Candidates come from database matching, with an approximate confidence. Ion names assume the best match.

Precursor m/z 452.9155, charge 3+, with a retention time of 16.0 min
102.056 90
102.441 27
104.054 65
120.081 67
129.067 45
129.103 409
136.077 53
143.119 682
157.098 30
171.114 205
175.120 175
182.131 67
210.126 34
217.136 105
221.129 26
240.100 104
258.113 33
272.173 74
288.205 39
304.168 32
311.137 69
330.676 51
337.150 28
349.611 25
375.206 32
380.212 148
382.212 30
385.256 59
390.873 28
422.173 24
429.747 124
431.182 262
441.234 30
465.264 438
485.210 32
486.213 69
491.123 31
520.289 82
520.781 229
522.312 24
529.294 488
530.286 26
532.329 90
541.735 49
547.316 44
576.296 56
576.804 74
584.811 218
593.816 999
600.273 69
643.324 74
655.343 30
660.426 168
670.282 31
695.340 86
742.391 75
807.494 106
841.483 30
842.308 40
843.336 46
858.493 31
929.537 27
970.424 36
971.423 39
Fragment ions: y(1) (175.120) | y(5)++ (330.676) | y(6)++ (380.212) | y(7)++ (429.747) | y(8)++ (465.264) | y(9)++ (529.294) | y(10)++ (593.816) | b(2) (171.114) | y(5)-NH3 (643.324) | y(6)-NH3 (742.391) | y(9)-H2O++ (520.289) | y(9)-NH3++ (520.781) | y(10)-H2O++ (584.811) | a(2) (143.119) | immonium E (102.056)
What it could be:
1. GLEQAVVAERER | 99%
Mods: none
Chemical formula: C56H97N19O20
Error: +6.6 ppm
Bonds covered: 7 of 11
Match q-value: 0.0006
Observed mass: 1355.725 Da
Stretches of unproven order: G1-L2, A8-E11

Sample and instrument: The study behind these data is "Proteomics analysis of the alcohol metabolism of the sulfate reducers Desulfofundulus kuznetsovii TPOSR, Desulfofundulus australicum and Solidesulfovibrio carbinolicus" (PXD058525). Experimental condition: material: cells; genotype: wild type; treatment: electron donor: ethanol; dose: 20 mM; medium: sulfate basal medium with cobalt and vitamin B12; time: mid-exponential phase. The protease used was trypsin. Instrument = Orbitrap Exploris 480; fragmentation = HCD.